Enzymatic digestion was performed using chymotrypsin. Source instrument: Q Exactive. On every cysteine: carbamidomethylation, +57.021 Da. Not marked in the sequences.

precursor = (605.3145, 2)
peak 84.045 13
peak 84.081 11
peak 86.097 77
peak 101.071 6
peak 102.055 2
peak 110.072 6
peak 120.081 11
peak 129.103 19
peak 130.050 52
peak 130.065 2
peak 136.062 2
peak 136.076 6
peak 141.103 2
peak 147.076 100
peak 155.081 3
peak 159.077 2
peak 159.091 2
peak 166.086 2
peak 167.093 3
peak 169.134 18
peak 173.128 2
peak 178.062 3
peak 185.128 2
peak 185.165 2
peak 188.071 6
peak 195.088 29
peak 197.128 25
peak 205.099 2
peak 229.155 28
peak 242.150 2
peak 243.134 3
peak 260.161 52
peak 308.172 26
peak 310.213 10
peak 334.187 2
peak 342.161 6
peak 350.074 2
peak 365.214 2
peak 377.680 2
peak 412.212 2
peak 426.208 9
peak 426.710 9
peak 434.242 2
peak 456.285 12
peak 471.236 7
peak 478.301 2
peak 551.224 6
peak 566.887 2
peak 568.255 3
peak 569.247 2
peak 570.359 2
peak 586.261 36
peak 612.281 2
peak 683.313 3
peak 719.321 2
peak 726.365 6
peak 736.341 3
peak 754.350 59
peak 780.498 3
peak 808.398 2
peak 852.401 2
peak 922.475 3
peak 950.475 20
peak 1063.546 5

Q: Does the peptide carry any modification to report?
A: No, there is none to report.

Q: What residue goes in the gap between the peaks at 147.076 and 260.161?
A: Here the gap is 113.085, a match for leucine or isoleucine (L/I) with its residue mass of 113.084.

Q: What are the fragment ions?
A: 147.08: y1 +Q, 260.16: y2 +I, 456.29: y4 +PV, 195.09: b2 +GH, 308.17: b3 +L, 471.24: b4 +Y, 586.26: b5 +D, 683.31: b6 +P, 342.16: b6++, 754.35: b7 +A, 377.68: b7++, 426.21: b8++ +P, 950.48: b9 +V, 1063.55: b10 +I, 130.05: y1-NH3, 242.15: y2-H2O, 243.13: y2-NH3, 568.26: b5-H2O, 736.34: b7-H2O, 167.09: a2, 922.48: a9, 169.13: int(PV-CO), 197.13: int(PV), 310.21: int(PVI), 478.30: int(PAPVI), 84.05: Q-NH3 immonium, 86.10: L/I immonium, 101.07: Q immonium, 110.07: H immonium, 136.08: Y immonium, 426.71: b8++ isotope

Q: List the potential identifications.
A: GHLYDPAPVIQ
Estimated confidence: confident

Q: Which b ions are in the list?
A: b2, b3, b4, b5, b6, b7, b8, b9 and b10.

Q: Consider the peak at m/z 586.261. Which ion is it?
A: You are looking at b5 at m/z 586.261, which corresponds to the first 5 residues (GHLYD), charge 1+.

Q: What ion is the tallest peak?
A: The peak at m/z 147.076 is assigned to y1, which represents the last residue (Q), charge 1+.